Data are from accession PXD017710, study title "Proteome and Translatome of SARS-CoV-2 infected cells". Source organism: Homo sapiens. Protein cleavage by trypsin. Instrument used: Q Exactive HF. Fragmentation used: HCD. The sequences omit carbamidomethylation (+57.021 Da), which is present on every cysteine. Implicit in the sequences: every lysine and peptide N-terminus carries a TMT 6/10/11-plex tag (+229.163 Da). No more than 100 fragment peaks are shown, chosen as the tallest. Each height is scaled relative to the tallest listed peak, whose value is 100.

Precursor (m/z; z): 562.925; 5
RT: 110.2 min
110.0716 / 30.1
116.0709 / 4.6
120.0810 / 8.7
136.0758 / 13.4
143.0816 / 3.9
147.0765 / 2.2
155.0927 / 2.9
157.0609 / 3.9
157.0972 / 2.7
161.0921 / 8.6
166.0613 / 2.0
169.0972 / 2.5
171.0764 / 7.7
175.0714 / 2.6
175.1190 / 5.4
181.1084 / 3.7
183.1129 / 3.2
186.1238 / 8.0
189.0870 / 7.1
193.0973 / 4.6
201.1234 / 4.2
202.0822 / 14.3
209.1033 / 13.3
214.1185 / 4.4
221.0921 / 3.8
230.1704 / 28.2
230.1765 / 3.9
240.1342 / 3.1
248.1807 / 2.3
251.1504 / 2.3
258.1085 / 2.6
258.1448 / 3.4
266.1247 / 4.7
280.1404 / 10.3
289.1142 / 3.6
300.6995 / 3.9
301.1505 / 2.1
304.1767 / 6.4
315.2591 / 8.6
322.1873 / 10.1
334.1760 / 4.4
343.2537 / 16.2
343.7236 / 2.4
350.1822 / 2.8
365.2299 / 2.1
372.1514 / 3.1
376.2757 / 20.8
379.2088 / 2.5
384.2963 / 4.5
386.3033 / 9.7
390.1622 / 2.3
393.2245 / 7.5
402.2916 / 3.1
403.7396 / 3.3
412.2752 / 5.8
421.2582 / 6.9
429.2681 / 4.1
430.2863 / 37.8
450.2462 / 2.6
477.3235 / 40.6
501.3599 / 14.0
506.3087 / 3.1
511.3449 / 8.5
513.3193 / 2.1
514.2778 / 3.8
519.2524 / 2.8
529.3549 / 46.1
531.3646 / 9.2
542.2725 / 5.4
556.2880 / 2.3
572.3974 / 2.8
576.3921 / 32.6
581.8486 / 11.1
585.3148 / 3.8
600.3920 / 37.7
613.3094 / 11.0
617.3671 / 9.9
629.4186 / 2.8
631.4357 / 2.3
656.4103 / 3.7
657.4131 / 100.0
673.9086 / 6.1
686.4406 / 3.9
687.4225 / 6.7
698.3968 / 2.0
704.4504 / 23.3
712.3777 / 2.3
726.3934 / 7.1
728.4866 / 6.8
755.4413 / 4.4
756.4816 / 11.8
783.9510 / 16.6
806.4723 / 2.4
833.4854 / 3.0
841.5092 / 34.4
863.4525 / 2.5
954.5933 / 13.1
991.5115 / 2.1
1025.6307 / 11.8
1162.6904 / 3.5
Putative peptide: ISVAGVTSSNVGYLAHAIHQVTK, 99%
Protein match: Aspartate aminotransferase, mitochondrial (GOT2, P00505)
Protein positions: 408-430
Fragment annotation:
- 110.07: Imm-H
- 136.08: Imm-Y
- 147.08: int(SS-CO)
- 157.06: int(SS-H2O)
- 157.10: int(GV)
- 161.09: int(TS-CO)
- 171.08: int(TS-H2O)
- 175.07: int(SS)
- 181.11: int(AH-CO)
- 183.11: int(VT-H2O)
- 186.12: int(NV-CO)
- 189.09: int(TS)
- 193.10: int(GY-CO)
- 201.12: int(VT)
- 202.08: int(SN)
- 209.10: int(AH)
- 214.12: int(NV)
- 221.09: int(GY)
- 230.17: whole tag
- 240.13: int(SVA-H2O)
- 251.15: int(IH)
- 258.14: int(SVA)
- 266.12: int(HQ)
- 280.14: int(AHA)
- 289.11: int(SSN)
- 301.15: int(SNV)
- 315.26: a1
- 322.19: int(LAH)
- 334.18: int(GYL)
- 343.25: b1
- 343.72: y4-H2O++
- 376.28: y1
- 379.21: int(IHQ)
- 390.16: int(TSSN)
- 393.22: int(LAHA)
- 402.29: a2
- 412.28: b2-H2O
- 421.26: y5++
- 430.29: b2
- 450.25: int(AIHQ)
- 477.32: y2
- 501.36: a3
- 511.34: b3-H2O
- 513.32: y7++
- 529.35: b3
- 572.40: a4
- 576.39: y3
- 581.85: y8++
- 600.39: b4
- 617.37: y9++
- 629.42: a5
- 657.41: b5
- 673.91: y10++
- 686.44: y4-H2O
- 687.42: y4-NH3
- 704.45: y4
- 728.49: a6
- 755.44: y11++
- 756.48: b6
- 783.95: y12++
- 833.49: y13++
- 841.51: y5
- 954.59: y6
- 1025.63: y7
- 1162.69: y8